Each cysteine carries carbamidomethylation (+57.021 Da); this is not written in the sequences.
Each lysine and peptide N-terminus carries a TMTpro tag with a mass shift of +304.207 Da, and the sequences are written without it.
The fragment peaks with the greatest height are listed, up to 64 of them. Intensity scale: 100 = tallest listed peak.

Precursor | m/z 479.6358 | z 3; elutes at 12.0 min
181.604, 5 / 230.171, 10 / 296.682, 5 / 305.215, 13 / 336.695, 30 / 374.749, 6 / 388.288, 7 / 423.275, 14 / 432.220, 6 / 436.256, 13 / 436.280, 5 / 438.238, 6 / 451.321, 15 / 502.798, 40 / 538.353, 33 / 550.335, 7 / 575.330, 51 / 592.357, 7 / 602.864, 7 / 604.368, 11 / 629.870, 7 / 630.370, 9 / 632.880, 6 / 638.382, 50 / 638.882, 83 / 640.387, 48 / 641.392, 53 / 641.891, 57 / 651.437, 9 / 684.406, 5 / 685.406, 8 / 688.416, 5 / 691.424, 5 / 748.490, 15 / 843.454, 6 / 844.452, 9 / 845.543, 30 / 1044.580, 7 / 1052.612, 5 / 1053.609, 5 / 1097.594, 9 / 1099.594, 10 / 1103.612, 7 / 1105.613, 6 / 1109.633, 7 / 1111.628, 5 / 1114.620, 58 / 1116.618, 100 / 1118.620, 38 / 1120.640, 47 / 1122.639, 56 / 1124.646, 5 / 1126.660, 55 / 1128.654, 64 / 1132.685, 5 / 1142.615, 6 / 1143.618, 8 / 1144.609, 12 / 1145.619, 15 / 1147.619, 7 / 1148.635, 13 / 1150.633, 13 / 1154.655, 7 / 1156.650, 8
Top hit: MRPPLSK
Reliability: almost certain, 99%
Modified residues: only the fixed ones | Explained intensity: 19% | Taxon: Mus musculus | Order not fixed by the main ion series: none
Peaks accounted for:
y1 451.321
y2 538.353
y3 651.437
y4 748.490
y4++ 374.749
y5 845.543
y5++ 423.275
b1 436.256
b2 592.357
b2++ 296.682
b2-NH3 575.330
b3-NH3++ 336.695
intact tag 305.215

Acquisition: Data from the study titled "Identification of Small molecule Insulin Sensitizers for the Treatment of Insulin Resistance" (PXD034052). Derived from Mus musculus. Sample conditions: multiplex: pooled TMTpro-16plex channels of mixed experimental conditions. Peptides were generated by digestion with trypsin. Fragmentation was carried out by HCD, with Orbitrap Eclipse as the instrument.